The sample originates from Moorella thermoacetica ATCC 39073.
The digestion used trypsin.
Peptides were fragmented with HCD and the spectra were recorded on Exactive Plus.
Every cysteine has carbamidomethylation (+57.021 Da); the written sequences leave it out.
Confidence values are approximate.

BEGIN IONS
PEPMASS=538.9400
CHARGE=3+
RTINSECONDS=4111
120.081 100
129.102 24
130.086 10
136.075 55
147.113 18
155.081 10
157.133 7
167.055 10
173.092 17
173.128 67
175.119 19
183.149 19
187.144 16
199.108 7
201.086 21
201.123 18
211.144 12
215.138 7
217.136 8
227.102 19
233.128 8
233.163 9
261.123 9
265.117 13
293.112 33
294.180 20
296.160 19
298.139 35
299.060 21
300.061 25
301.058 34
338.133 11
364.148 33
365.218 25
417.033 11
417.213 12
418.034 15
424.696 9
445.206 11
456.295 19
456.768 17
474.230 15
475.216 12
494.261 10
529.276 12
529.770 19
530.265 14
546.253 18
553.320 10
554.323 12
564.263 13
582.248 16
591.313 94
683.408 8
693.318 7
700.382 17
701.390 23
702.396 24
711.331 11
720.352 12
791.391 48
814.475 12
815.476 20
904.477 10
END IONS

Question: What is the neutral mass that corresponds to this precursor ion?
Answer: Mass (neutral) 1613.798 Da, computed as (m/z − 1.00728) × 3.

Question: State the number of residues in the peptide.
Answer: Residue count: 14.

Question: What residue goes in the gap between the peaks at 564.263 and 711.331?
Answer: Here the gap is 147.068, a match for phenylalanine (F) with its residue mass of 147.068.

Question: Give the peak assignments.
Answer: 120.081 -> imm(F); 129.102 -> y1-H2O; 130.086 -> y1-NH3; 136.075 -> imm(Y); 147.113 -> y1; 173.092 -> EA-CO internal; 173.128 -> a2; 199.108 -> EP-CO internal; 201.086 -> EA internal; 201.123 -> b2; 227.102 -> EP internal; 265.117 -> YE-CO internal; 293.112 -> YE internal; 294.180 -> y2; 296.160 -> y5^2; 298.139 -> AEP internal; 364.148 -> YEA internal; 365.218 -> y3; 445.206 -> PEAF internal; 475.216 -> b4-H2O; 494.261 -> y4; 546.253 -> b5-H2O; 564.263 -> b5; 591.313 -> y5; 693.318 -> b6-H2O; 711.331 -> b6; 720.352 -> y6; 791.391 -> y7; 904.477 -> y8

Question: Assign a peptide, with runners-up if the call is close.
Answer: SLYEAFIAEPEAFK (confidence 99%)

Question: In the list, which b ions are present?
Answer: b2, b5 and b6.

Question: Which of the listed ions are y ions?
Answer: y1, y2, y3, y4, y5, y6, y7 and y8.

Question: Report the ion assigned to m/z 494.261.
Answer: m/z 494.261 represents y4, namely the last 4 residues (EAFK), charge 1+.